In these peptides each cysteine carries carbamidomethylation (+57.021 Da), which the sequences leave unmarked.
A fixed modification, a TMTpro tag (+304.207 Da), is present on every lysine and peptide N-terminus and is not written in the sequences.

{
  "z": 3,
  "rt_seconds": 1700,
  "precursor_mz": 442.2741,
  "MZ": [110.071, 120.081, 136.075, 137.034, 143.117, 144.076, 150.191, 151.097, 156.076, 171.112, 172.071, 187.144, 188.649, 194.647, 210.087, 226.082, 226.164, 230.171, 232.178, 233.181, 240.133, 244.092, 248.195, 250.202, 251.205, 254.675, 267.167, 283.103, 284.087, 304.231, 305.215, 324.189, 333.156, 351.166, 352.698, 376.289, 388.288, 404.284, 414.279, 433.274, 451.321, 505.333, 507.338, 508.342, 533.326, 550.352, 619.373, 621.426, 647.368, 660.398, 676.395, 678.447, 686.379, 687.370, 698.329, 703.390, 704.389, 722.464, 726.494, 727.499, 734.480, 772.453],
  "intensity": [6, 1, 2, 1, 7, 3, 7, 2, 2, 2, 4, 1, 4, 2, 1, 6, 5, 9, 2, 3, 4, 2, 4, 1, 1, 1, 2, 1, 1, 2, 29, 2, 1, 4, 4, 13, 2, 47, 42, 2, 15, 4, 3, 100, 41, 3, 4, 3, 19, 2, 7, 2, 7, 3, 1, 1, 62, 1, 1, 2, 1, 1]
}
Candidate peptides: {"VENGLGK": "99%"}
Molecular formula: C46[13C]14H103N11[15N]4O17
Theoretical neutral mass: 1323.8007 Da
Precursor error: -0.2 ppm
Explained intensity: 74%
Backbone bonds with an ion: 6 of 6
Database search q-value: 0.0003
Precursor neutral mass: 1323.800 Da
Order taken from the database: none
Fragment ions: y2 at 508.342 | b4 at 704.389 | b1 at 404.284 | b2 at 533.326 | intact tag at 305.215 | b3 at 647.368 | y1 at 451.321 | a1 at 376.289 | internal GL-CO at 143.117 | a4 at 676.395 | b4-H2O at 686.379 | internal EN-H2O at 226.082 | y1²⁺ at 226.164 | a2 at 505.333 | internal NG at 172.071 | a3 at 619.373 | b4-NH3 at 687.370 | y3 at 621.426 | internal NG-CO at 144.076 | internal EN at 244.092 | internal GL at 171.112 | y4 at 678.447 | y2²⁺ at 254.675

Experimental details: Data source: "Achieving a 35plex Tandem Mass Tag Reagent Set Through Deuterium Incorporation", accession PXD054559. The specimen is from Homo sapiens. Sample conditions: material: cells. Proteolytic enzyme: trypsin. Fragmentation was carried out by HCD.